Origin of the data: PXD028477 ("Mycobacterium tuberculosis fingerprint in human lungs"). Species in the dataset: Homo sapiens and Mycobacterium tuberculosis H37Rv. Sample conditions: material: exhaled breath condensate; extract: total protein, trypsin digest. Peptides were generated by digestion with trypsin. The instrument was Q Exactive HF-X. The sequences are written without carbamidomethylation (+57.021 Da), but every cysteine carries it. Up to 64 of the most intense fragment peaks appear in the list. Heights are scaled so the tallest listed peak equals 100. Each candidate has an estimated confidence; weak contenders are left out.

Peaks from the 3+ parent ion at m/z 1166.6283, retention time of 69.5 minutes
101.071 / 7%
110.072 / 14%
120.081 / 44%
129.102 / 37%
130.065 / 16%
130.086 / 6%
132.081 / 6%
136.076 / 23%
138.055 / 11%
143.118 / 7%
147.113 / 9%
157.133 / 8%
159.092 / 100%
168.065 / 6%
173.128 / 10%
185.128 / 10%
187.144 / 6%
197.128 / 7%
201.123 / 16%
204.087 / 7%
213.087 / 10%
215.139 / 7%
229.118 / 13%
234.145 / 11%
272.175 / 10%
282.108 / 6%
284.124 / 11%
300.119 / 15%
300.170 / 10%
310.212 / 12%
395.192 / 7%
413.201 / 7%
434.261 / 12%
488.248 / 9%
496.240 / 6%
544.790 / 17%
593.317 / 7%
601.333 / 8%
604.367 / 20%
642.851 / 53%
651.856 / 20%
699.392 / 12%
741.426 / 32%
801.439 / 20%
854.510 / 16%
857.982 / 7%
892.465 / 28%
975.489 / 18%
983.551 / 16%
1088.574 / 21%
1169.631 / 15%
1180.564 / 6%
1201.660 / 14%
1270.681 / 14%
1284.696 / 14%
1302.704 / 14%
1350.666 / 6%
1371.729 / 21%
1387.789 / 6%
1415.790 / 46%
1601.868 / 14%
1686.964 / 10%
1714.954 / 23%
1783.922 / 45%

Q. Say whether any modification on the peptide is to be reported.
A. The answer is no.

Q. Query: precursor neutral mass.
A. 3496.863 Da, found by subtracting 1.00728 from the m/z and multiplying the difference by 3.

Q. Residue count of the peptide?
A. Length: 30 residues.

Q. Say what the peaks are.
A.
y1: 147.113
y2: 234.145
y4: 434.261
y6: 604.367
y7: 741.426
y8: 854.510
y9: 983.551
y10: 1169.631
y11: 1270.681
y12: 1371.729
y16: 1783.922
y16++: 892.465
b2: 229.118
b8: 975.489
b8++: 488.248
b9: 1088.574
b9++: 544.790
b10: 1201.660
b10++: 601.333
b11: 1302.704
b11++: 651.856
b12: 1415.790
b13: 1601.868
b13++: 801.439
b14: 1714.954
b14++: 857.982
y1-H2O: 129.102
y1-NH3: 130.086
b11-H2O: 1284.696
b11-H2O++: 642.851
b12-H2O++: 699.392
a2: 201.123
a12: 1387.789
a14: 1686.964
internal-LT-CO: 187.144
internal-LT-H2O: 197.128
internal-PD: 213.087
internal-LT: 215.139
internal-LW-CO: 272.175
internal-PDS-H2O: 282.108
internal-PDS: 300.119
internal-LW: 300.170
internal-LPDS: 413.201
Imm-Q: 101.071
Imm-H: 110.072
Imm-F: 120.081
Imm-W: 159.092

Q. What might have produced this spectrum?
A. VETVDRFQILTLWLPDSLTTWEIHGLSLSK (0.99)

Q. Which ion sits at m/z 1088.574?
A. What appears at m/z 1088.574 is b9, namely the first 9 residues (VETVDRFQI), charge 1+.

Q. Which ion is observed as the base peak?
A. Peak m/z 159.092 -> Imm-W: the immonium ion of tryptophan.

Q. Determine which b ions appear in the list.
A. b2, b8, b9, b10, b11, b12, b13 and b14.